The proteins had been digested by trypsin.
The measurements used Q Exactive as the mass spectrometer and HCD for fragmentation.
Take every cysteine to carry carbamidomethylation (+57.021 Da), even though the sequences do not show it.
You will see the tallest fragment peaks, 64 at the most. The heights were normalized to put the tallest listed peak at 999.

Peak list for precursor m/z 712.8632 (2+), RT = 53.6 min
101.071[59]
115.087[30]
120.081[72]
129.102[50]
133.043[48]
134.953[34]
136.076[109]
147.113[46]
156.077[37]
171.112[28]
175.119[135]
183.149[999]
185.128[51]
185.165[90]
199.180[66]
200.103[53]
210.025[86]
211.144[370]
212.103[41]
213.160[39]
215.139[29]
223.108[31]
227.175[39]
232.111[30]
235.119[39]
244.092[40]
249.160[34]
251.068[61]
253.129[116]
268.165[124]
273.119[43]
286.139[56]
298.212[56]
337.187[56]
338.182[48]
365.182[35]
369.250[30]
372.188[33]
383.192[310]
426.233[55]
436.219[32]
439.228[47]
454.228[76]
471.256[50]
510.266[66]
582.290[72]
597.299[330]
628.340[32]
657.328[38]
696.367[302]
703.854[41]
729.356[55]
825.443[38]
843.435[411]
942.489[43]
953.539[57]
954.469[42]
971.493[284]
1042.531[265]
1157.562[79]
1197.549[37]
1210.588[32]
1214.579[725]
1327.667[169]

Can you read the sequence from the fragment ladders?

The 2+ precursor ion, m/z 712.8632, has neutral mass 1423.712 Da.

y series | from C-terminus | start H2O + H+ (19.018):
y1 175.119: +156.101 = R
y2 338.182: +163.063 = Y
y3 439.228: +101.046 = T
y4 510.266: +71.038 = A
y5 597.299: +87.033 = S
y6 696.367: +99.068 = V
y7 843.435: +147.068 = F
y8 971.493: +128.058 = Q
y9 1042.531: +71.038 = A
y10 1157.562: +115.031 = D
y11 1214.579: +57.017 = G
y12 1327.667: +113.088 = L/I
Going from the last y ion to the whole peptide (MH+): 97.05 = P

From the N-terminus, the b series, with one proton (1.007) as its origin:
b2 211.144: +210.137 = maybe L/I + P; order not shown
b3 268.165: +57.021 = G
b4 383.192: +115.027 = D
b5 454.228: +71.036 = A
b6 582.290: +128.062 = Q
b7 729.356: +147.066 = F

The peptide that matches is PLGDAQFVSATYR, with a calculated mass of 1423.710 Da. The steps do not tell L from I, so the letters chosen there are not shown by the ladders.

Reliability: firm, 99%
Ions assigned: 175.119: y1 +R | 338.182: y2 +Y | 439.228: y3 +T | 510.266: y4 +A | 597.299: y5 +S | 696.367: y6 +V | 843.435: y7 +F | 971.493: y8 +Q | 1042.531: y9 +A | 1157.562: y10 +D | 1214.579: y11 +G | 1327.667: y12 +L | 211.144: b2 +PL | 268.165: b3 +G | 383.192: b4 +D | 454.228: b5 +A | 582.290: b6 +Q | 729.356: b7 +F | 954.469: y8-NH3 | 1197.549: y11-NH3 | 365.182: b4-H2O | 436.219: b5-H2O | 183.149: a2 | 426.233: a5 | 703.854: prec-H2O^2 | 171.112: int. LG | 200.103: int. AQ | 244.092: int. GDA | 286.139: int. LGD | 101.071: Q immonium | 120.081: F immonium | 136.076: Y immonium